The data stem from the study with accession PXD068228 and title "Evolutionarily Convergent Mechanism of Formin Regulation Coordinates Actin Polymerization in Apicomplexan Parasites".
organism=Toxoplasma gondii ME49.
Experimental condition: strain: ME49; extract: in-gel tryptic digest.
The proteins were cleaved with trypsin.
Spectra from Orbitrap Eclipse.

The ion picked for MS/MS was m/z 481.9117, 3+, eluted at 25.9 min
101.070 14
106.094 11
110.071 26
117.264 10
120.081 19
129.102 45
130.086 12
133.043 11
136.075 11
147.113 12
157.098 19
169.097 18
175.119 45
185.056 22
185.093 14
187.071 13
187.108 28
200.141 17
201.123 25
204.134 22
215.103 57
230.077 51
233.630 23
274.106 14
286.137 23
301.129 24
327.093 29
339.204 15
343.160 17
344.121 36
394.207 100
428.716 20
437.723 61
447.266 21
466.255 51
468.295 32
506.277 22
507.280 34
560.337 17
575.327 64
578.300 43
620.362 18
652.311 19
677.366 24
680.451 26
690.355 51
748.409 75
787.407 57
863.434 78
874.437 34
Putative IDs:
#1 DNNLLSPDGASGKR, probability 0.99
Modifications: none
Formula: C58H98N20O23
Monoisotopic mass: 1442.7114 Da
Error: +1.3 ppm
Intensity explained: 37%
Backbone bonds with an ion: 8 of 13
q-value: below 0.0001
Protein match: RRM domain-containing protein (TGME49_206670, S8F8N1)
Protein positions: 324-337
Organism: Toxoplasma gondii
What each peak is: {"175.12": "y1", "230.08": "b2", "327.09": "b3-NH3", "344.12": "b3", "394.21": "y8^2+", "428.72": "y9-H2O^2+", "437.72": "y9^2+", "447.27": "y4", "575.33": "y6", "690.36": "y7", "787.41": "y8", "874.44": "y9"}